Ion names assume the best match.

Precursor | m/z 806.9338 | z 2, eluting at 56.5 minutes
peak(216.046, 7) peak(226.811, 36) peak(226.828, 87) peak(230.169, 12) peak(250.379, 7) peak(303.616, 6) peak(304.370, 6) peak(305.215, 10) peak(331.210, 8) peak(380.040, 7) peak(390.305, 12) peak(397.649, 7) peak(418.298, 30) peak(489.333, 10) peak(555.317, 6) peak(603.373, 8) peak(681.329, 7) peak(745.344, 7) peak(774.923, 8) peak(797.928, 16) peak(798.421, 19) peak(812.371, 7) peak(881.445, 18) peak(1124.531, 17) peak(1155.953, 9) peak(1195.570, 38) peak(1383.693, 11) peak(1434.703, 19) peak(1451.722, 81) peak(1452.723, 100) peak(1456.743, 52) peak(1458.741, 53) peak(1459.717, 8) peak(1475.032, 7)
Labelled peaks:
- 1195.570: y12
- 418.298: b1
- 798.421: p-NH3²⁺
- 881.445: y9
- 1124.531: y11
- 797.928: p-H2O²⁺
- 390.305: a1
- 305.215: cleaved tag
- 489.333: b2
- 603.373: b3
- 681.329: y7
Interpretation: (+304.21)-LANETVGGSFASR, 0.90
Elemental formula: C63[13C]7H114N18[15N]2O23 | Mass error: -0.7 ppm | Matched intensity: 25% | Bonds covered: 5 of 12 | Protein: Peptidase, M16 family (Bd1078, Q6MNZ4)

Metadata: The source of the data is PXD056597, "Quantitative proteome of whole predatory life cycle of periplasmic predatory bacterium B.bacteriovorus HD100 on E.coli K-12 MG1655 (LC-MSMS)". Species sampled: Bdellovibrio bacteriovorus HD100. The sample: strain: HD100 and K-12 MG1655; material: cell pellet; genotype: wild type; medium: Ca/HEPES buffer. Protein digestion was performed with trypsin. The spectra were recorded on Orbitrap Fusion Lumos.